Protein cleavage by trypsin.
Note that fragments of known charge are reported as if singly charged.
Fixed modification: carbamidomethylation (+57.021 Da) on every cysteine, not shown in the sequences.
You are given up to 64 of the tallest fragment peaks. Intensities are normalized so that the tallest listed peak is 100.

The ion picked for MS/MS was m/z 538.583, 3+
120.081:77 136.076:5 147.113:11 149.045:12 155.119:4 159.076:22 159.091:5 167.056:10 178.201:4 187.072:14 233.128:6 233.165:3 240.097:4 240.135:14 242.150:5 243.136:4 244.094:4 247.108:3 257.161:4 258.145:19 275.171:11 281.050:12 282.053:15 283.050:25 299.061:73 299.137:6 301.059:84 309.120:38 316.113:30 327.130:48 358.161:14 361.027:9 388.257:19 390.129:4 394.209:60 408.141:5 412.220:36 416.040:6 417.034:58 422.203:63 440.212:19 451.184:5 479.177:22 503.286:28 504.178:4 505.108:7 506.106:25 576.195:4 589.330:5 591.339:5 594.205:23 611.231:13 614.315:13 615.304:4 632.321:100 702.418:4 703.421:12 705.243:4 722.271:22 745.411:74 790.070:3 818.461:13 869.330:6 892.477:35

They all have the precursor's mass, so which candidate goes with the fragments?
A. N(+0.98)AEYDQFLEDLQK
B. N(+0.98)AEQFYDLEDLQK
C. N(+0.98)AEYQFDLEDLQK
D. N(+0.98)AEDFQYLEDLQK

A, sequence N(+0.98)AEYDQFLEDLQK. b and y ions matched in the spectrum: 13 for A, 9 for B, 10 for C and 9 for D.

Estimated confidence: very high, 98%
Peak assignments:
120.081	imm(F)
136.076	imm(Y)
147.113	y1+
159.076	a2+
187.072	b2+
242.150	int(LQ)
243.136	y4-H2O++
244.094	int(DQ)
257.161	y2-H2O+
258.145	y2-NH3+
275.171	y2+
316.113	b3+
358.161	int(LED)
388.257	y3+
390.129	int(EYD-H2O)
408.141	int(EYD)
451.184	a4+
479.177	b4+
503.286	y4+
576.195	b5-H2O+
594.205	b5+
614.315	y5-H2O+
615.304	y5-NH3+
632.321	y5+
705.243	b6-NH3+
722.271	b6+
745.411	y6+
869.330	b7+
892.477	y7+